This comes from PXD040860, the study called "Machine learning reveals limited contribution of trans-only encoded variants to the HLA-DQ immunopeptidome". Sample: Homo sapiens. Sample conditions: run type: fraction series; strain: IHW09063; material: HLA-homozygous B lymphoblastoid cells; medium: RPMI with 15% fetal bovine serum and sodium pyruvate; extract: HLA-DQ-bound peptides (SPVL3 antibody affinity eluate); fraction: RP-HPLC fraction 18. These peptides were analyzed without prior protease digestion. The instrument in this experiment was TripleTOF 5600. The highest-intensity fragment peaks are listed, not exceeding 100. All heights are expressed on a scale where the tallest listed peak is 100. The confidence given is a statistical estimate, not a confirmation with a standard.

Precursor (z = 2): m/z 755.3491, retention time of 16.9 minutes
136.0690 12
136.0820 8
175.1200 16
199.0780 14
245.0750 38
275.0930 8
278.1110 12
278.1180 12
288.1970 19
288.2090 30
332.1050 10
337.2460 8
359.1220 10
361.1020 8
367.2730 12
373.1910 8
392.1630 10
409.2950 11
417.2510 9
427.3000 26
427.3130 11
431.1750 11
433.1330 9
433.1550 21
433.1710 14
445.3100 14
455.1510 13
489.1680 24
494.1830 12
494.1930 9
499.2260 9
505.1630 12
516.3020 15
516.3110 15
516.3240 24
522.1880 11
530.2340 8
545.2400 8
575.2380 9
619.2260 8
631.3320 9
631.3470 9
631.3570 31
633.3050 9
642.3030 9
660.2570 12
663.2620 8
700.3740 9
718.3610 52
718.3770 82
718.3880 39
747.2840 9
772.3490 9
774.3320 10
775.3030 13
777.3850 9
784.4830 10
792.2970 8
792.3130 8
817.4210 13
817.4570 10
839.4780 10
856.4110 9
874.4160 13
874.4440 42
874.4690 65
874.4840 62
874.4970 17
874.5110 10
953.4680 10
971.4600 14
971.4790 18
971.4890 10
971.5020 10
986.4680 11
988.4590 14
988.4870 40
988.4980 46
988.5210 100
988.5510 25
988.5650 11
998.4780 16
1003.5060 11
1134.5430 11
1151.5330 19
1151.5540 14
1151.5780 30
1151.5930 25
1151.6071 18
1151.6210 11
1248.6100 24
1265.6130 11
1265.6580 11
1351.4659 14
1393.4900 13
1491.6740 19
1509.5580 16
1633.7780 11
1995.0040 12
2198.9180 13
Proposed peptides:
1) DENYNGVSDVELR (99%)
Modifications: none
Chemical formula: C62H96N18O26
Mass error: +6.2 ppm
Bond coverage: 11 of 12
Protein match: Sorting nexin-27 (SNX27, Q96L92)
Position in protein: 266-278
Protein's organism: Homo sapiens
Annotated peaks:
- 175.1200: y1
- 245.0750: b2
- 288.2090: y2
- 359.1220: b3
- 392.1630: internal NYN
- 417.2510: y3
- 431.1750: internal SDVE
- 494.1930: a4
- 505.1630: b4-17
- 516.3110: y4
- 522.1880: b4
- 619.2260: b5-17
- 631.3470: y5
- 633.3050: y11^2
- 700.3740: y6-18
- 718.3770: y6
- 774.3320: b7-18
- 775.3030: b7-17
- 792.3130: b7
- 817.4570: y7
- 874.4690: y8
- 971.4790: y9-17
- 988.4980: y9
- 1134.5430: y10-17
- 1151.5780: y10
- 1248.6100: y11-17
- 1265.6130: y11